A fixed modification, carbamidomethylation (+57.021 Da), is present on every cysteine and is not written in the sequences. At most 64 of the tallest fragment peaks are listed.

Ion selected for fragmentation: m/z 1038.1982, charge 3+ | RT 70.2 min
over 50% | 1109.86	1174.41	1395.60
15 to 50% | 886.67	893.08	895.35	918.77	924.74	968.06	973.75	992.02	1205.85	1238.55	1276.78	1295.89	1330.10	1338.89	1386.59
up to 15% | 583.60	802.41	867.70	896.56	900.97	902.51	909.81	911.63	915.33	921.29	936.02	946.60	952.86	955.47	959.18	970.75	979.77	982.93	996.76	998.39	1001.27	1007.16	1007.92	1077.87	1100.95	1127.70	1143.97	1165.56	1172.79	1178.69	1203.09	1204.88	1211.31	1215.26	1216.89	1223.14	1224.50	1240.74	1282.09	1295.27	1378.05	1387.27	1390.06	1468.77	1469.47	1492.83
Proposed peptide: LEQEEVVHLQATDKNSLLGIEGANSIFTG (prob. 99%)
Chemical formula: C135H218N36O48
Calculated mass: 3111.5724 Da
Annotation: 895.35 is y_9, 902.51 is b_16-H2O 2+, 911.63 is b_16 2+, 959.18 is b_17-H2O 2+, 968.06 is b_17 2+, 1109.86 is b_20 2+, 1143.97 is y_22 2+, 1174.41 is b_21 2+, 1178.69 is y_12, 1205.85 is b_10, 1238.55 is b_23 2+, 1276.78 is b_11, 1295.27 is b_24 2+, 1338.89 is b_25 2+, 1386.59 is b_26-H2O 2+, 1395.60 is b_26 2+, 1468.77 is b_27 2+, 1492.83 is b_13 or y_15

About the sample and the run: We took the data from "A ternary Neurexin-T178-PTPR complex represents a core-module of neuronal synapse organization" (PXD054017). The study covers Mus musculus and Rattus norvegicus. Sample details: material: brain membrane fraction; genotype: HA-NLGN1 knock-in; treatment: affinity purification with anti-HA-NLGN1; method: Orbitrap Elite, CID top10. The enzyme used for digestion was trypsin. Fragment tolerance: 0.5 m/z.